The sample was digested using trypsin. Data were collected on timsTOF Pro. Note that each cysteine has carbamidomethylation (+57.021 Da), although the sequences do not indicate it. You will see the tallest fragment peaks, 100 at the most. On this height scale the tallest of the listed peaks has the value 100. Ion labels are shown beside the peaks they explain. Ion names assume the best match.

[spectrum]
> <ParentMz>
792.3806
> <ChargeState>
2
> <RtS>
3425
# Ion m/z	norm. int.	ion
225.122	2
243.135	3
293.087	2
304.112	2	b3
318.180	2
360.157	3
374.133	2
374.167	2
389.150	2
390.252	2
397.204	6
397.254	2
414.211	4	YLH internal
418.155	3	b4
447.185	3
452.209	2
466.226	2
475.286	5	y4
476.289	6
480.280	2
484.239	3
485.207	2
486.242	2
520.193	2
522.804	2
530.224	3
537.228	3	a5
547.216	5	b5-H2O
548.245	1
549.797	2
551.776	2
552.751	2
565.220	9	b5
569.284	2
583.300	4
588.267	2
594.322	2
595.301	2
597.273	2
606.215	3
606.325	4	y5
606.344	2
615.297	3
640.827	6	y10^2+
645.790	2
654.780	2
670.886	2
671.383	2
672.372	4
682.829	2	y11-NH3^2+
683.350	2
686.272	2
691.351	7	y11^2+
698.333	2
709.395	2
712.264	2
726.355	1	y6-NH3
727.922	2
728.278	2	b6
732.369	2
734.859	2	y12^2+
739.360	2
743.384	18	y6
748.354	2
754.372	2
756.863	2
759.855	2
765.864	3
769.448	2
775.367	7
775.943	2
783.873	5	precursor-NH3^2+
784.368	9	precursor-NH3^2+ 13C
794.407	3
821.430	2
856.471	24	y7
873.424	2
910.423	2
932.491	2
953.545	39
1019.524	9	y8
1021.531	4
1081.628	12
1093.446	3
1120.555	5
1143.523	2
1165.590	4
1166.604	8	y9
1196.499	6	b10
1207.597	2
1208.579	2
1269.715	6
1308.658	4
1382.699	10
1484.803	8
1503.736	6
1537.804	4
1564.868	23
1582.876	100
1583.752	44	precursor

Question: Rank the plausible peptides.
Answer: DSTNFYLHMSQLK (very strong)

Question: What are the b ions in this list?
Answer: b3, b4, b5, b6 and b10.